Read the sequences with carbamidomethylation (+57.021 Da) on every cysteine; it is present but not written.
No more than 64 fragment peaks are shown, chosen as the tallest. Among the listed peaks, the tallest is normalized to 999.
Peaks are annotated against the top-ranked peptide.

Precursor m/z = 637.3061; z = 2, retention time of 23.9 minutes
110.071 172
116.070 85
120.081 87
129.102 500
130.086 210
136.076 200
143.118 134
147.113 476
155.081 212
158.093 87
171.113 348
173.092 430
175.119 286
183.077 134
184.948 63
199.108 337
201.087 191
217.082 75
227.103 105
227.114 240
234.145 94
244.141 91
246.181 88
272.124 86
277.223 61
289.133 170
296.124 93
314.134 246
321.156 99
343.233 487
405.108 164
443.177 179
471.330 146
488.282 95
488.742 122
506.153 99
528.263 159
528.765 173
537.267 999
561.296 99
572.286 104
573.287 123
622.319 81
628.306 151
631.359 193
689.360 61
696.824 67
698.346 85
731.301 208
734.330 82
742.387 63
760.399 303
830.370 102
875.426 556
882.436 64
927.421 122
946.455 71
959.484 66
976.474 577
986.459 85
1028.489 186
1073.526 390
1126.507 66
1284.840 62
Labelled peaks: 129.102 y1-H2O, 130.086 y1-NH3, 147.113 y1, 171.113 internal-PT-CO, 173.092 a2, 183.077 b2-H2O, 199.108 internal-PT, 201.087 b2, 217.082 internal-TD, 246.181 y2, 289.133 internal-CK, 296.124 internal-PTD-H2O, 314.134 internal-PTD, 343.233 y3, 405.108 internal-DEC, 443.177 internal-PTDE, 471.330 y4, 488.742 y8²⁺, 506.153 internal-TDEC, 528.263 y9-H2O²⁺, 528.765 y9-H2O²⁺ isotope, 537.267 y9²⁺, 628.306 precursor-H2O²⁺, 631.359 y5, 731.301 internal-PTDECK, 742.387 y6-H2O, 760.399 y6, 875.426 y7, 976.474 y8, 1073.526 y9
Match: EAPTDECKPVK - 99%
PTMs: only the fixed ones; Mass error: -3.4 ppm; Bond coverage: 9 of 10; Neutral mass: 1272.598 Da; Residues whose order the peaks leave open: E1-A2

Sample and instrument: Sample species: Homo sapiens. Conditions of this sample: clinical group: histologically normal; time: adult; material: urinary bladder; extract: basic reversed-phase peptide fractionation; method: basic reversed-phase fractionation, LTQ Orbitrap Elite; fraction: 09. The technique used to fragment the peptides was HCD.